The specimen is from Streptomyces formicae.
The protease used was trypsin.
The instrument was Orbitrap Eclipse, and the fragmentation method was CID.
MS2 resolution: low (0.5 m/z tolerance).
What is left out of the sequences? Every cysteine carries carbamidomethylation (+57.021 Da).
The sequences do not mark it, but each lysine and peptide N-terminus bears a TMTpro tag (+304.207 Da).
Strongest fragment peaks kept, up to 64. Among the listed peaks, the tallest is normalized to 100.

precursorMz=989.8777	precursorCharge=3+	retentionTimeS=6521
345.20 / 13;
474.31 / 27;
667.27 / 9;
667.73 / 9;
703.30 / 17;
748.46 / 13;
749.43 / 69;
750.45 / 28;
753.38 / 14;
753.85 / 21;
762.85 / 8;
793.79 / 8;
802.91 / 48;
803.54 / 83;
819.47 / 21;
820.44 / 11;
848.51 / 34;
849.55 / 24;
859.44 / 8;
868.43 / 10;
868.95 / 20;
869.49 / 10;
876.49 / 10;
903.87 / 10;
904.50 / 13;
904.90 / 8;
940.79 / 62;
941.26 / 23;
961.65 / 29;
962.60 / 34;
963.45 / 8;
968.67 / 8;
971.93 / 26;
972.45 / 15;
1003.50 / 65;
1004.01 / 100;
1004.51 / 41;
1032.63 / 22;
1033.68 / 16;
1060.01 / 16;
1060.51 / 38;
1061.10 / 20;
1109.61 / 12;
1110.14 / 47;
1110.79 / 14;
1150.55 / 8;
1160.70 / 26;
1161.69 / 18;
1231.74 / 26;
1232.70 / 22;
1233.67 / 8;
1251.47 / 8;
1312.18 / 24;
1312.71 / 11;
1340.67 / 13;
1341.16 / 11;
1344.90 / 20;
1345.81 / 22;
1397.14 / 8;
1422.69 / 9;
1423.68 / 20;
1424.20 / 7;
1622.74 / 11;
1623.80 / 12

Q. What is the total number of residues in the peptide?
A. 24 amino acid residues.

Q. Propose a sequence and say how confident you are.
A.
* TNDIAGDGTTTATVLAQALVKEGL [fairly confident, 90%]

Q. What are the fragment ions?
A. y4 750.45; y5 849.55; y6 962.60; y7 1033.68; y8 1161.69; y9 1232.70; y10 1345.81; y20²⁺ 1110.79; b4 748.46; b5 819.47; b6 876.49; b12 1422.69; b13²⁺ 762.85; b14 1622.74; b15²⁺ 868.95; b16²⁺ 903.87; b18²⁺ 1004.01; b19²⁺ 1060.51; b20²⁺ 1109.61; b13-H2O²⁺ 753.38; b14-H2O²⁺ 802.91; b5 M+1 820.44; y9 M+1 1233.67; b14 M+1 1623.80